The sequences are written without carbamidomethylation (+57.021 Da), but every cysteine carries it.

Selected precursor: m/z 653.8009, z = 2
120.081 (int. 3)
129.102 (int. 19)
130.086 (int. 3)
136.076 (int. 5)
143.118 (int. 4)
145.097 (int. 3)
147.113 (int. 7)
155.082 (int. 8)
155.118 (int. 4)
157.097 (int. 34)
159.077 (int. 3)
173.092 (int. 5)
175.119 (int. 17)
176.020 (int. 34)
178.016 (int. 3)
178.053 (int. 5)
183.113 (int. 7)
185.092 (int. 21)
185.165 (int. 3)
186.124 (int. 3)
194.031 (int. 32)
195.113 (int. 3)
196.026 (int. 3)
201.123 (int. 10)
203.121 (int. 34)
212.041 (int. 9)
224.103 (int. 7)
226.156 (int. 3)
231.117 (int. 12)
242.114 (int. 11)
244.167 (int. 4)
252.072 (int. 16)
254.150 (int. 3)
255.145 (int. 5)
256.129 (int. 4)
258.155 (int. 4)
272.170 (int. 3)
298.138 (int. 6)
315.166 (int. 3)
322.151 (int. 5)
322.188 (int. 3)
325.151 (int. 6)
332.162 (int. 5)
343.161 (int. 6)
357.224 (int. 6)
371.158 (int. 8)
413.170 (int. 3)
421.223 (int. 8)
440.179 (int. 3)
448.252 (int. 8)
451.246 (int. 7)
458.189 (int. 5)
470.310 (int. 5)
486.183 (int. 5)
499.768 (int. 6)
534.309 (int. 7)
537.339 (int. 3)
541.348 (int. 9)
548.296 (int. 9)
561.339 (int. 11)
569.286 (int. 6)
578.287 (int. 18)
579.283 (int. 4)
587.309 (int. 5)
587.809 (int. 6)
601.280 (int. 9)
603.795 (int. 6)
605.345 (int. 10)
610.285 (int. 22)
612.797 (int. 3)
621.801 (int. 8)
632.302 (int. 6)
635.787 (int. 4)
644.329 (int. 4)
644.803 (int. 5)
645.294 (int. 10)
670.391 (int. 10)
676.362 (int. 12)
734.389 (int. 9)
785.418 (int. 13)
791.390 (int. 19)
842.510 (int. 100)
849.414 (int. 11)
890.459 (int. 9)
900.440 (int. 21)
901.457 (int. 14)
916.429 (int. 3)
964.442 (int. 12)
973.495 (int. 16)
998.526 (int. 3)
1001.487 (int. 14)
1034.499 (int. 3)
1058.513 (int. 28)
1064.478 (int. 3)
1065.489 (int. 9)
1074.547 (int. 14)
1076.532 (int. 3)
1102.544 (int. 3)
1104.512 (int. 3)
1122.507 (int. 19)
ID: SPGTDDEALVM[Oxidation]R (99%)
Elemental formula: C52H87N15O22S; Calculated mass: 1305.5871 Da; Precursor mass error: +0.1 ppm; Cleavages seen: 11 of 11; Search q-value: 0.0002; Organism: Tenebrio molitor; Neutral mass: 1305.587 Da; Order not fixed by the main ion series: none
Assignments:
a2	157.097
y10-CH4SO	1058.513
y11++	610.285
b2	185.092
y8-CH4SO	900.440
y10	1122.507
y11-CH4SO++	578.287
y1	175.119
y9-CH4SO	1001.487
y7-CH4SO	785.418
y8	964.442
b3	242.114
y7	849.414
precursor-NH3++	645.294
y5	605.345
y6-CH4SO	670.391
y6	734.389
y5-CH4SO	541.348
y11-H2O++	601.280
y9	1065.489
y3	421.223
internal PGTD	371.158
precursor-CH4SO++	621.801
y4	534.309
b3-H2O	224.103
b4-H2O	325.151
b4	343.161
y3-CH4SO	357.224
y2	322.151
y4-CH4SO	470.310
internal PGTDD	486.183
b5	458.189
y2-CH4SO	258.155
internal PGT	256.129
a4	315.166
b5-H2O	440.179

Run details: Species of origin: Tenebrio molitor. The protease here was trypsin. Which instrument and fragmentation? Q Exactive HF and HCD.